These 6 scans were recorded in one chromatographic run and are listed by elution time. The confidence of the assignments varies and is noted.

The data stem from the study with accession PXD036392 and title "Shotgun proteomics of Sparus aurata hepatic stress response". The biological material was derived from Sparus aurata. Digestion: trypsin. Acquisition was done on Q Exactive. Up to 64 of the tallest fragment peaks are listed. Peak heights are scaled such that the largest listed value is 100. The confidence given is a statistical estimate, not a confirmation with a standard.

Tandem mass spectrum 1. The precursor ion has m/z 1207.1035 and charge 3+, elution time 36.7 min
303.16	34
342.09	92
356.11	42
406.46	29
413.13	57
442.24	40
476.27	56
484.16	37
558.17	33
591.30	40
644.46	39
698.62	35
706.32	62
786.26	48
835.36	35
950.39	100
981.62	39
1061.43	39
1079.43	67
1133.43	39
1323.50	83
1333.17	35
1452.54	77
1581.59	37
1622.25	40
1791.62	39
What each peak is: 476.27 = y4 | 591.30 = y5 | 706.32 = y6 | 835.36 = y7 | 950.39 = y8 | 1079.43 = y9 | 1323.50 = y11 | 1452.54 = y12 | 1581.59 = y13 | 1061.43 = y9-H2O | 342.09 = b3-H2O | 413.13 = b4-H2O | 484.16 = b5-H2O | 1791.62 = b16-NH3
Assignment: EDDAADEKEETDDEESDDEEDEEDEDDTEVK - high

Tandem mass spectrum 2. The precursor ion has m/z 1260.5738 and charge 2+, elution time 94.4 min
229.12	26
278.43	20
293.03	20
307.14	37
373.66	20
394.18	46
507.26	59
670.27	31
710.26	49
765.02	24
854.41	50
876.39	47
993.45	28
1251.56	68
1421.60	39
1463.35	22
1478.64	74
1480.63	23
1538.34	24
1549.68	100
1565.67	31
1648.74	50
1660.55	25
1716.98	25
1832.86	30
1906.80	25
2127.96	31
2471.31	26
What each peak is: none made
Assignment: not identified

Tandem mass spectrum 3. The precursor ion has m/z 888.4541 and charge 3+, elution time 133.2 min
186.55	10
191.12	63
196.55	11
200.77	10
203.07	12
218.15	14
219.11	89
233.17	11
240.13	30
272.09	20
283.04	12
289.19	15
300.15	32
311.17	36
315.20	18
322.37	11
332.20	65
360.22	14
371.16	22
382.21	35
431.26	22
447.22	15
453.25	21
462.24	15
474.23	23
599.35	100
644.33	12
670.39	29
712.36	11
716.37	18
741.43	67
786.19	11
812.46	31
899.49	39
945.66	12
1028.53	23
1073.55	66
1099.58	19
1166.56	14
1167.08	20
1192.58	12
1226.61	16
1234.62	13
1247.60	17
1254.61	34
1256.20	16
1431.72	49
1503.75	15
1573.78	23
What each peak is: none made
Assignment: no confident match

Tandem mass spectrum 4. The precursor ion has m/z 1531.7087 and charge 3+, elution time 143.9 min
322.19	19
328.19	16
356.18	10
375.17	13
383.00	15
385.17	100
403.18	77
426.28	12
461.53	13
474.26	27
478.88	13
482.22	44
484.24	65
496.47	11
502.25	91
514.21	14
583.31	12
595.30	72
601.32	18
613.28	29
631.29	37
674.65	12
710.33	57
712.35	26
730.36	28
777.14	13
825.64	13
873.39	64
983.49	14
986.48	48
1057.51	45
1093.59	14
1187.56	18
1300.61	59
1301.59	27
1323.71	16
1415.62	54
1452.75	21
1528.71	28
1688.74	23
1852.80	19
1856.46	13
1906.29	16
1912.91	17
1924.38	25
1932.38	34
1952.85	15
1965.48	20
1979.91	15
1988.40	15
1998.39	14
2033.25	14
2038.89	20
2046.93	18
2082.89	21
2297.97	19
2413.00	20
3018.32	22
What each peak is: 322.19 = y2 | 482.22 = y3 | 595.30 = y4 | 710.33 = y5 | 873.39 = y6 | 986.48 = y7 | 1057.51 = y8 | 1415.62 = y11 | 1528.71 = y12 | 1688.74 = y13 | 403.18 = b4 | 502.25 = b5 | 601.32 = b6 | 730.36 = b7 | 385.17 = b4-H2O | 484.24 = b5-H2O | 583.31 = b6-H2O | 712.35 = b7-H2O | 2046.93 = b36-H2O++ | 474.26 = a5 | 328.19 = internal-VVE | 375.17 = internal-PYN
Assignment: VSDTVVEPYNATLSVHQLLEN(+0.98)TDETFC(+57.02)IDNEALYDIC(+57.02)FR at M+1 - low / VSDTVVEPYN(+0.98)ATLSVHQLLENTDETFC(+57.02)IDNEALYDIC(+57.02)FR at M+1 - very low / VSDTVVEPYNATLSVHQ(+0.98)LLENTDETFC(+57.02)IDNEALYDIC(+57.02)FR at M+1 - very low

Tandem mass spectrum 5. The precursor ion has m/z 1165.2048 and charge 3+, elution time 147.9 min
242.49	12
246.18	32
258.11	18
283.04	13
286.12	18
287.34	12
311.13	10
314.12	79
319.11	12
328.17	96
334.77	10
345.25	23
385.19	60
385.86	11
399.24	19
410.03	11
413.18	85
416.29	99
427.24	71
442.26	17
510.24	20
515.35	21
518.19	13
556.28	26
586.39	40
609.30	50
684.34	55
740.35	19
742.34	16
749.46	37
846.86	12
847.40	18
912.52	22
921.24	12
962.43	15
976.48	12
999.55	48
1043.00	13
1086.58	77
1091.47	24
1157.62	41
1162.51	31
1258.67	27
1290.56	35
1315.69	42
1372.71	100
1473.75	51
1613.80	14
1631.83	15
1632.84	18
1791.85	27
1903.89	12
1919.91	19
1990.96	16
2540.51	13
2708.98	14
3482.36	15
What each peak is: 246.18 = y2 | 345.25 = y3 | 416.29 = y4 | 515.35 = y5 | 586.39 = y6 | 749.46 = y7 | 912.52 = y8 | 999.55 = y9 | 1086.58 = y10 | 1157.62 = y11 | 1258.67 = y12 | 1315.69 = y13 | 1372.71 = y14 | 1473.75 = y15 | 1631.83 = y17 | 1791.85 = y18 | 1919.91 = y19 | 1990.96 = y20 | 314.12 = b3 | 413.18 = b4 | 510.24 = b5 | 609.30 = b6 | 740.35 = b7 | 1613.80 = y17-H2O | 286.12 = a3 | 385.19 = a4 | 258.11 = internal-EQ | 319.11 = internal-C(+57.02)GT | 328.17 = internal-PVM | 427.24 = internal-VPVM | 556.28 = internal-PVMVE | 684.34 = internal-PVMVEQ | 1632.84 = y17 iso1
Assignment: C(+39.99)GLVPVMVEQYDEAQC(+57.02)GTTGGTASSYYAVAVVK - moderate

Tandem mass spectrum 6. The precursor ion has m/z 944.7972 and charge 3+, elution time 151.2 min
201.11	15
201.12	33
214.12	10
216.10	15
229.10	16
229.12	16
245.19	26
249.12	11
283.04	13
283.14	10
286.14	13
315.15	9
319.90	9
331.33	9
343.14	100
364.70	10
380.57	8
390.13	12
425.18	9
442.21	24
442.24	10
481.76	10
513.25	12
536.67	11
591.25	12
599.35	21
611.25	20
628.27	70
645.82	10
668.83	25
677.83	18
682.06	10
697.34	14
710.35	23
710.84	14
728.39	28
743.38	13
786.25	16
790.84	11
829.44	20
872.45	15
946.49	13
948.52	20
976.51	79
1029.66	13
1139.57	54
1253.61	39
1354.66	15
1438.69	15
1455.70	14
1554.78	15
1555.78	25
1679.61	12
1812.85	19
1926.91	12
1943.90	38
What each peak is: 245.19 = y2 | 872.45 = y8 | 599.35 = b5 | 728.39 = b6 | 364.70 = b6++ | 829.44 = b7 | 976.51 = b8 | 1139.57 = b9 | 1253.61 = b10 | 1354.66 = b11 | 677.83 = b11++ | 1455.70 = b12 | 1554.78 = b13 | 1812.85 = b15 | 668.83 = b11-H2O++ | 1438.69 = b12-NH3 | 948.52 = a8 | 286.14 = internal-VAD | 343.14 = internal-PMN | 425.18 = internal-FYN | 442.21 = internal-PMNV | 513.25 = internal-PMNVA | 628.27 = internal-PMNVAD | 1555.78 = b13 iso1
Assignment: TLRDIETFYNTTVEEM(+15.99)PMNVADLL at M+1 - moderate / TLRDIETFYNTTVEEMPM(+15.99)NVADLL at M+1 - very low
These differ only in where the modification sits.